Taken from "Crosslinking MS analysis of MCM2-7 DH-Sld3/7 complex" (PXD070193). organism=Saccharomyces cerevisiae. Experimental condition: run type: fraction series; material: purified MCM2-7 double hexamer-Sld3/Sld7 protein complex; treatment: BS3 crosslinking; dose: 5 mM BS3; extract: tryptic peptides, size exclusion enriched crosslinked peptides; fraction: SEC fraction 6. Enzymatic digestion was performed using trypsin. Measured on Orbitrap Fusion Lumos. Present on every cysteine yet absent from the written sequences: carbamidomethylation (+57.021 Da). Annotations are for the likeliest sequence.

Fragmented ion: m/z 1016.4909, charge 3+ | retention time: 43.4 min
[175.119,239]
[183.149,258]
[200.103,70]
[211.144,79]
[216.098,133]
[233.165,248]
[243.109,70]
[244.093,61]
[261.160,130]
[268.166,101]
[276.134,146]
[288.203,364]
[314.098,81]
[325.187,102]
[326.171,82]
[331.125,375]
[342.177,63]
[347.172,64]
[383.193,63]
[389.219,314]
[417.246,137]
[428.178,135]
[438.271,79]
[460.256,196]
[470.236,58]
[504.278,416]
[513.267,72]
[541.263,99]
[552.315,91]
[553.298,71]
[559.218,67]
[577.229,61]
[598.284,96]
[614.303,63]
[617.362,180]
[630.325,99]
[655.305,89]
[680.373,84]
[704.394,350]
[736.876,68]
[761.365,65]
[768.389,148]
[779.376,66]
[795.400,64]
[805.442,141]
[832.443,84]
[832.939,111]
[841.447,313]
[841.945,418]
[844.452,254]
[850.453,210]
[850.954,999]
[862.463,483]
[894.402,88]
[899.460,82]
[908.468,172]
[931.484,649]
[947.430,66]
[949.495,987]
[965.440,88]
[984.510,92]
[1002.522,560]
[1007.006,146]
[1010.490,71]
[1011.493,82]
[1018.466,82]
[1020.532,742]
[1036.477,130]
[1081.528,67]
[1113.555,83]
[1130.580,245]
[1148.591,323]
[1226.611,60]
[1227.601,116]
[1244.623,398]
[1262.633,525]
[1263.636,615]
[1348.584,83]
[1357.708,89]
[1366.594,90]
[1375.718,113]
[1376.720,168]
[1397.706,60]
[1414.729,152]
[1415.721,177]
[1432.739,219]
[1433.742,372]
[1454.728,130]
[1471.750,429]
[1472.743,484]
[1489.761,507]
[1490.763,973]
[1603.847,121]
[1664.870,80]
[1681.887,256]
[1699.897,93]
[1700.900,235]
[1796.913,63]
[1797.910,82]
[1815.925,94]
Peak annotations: none
Match: no reliable match
Measured neutral mass: 3046.451 Da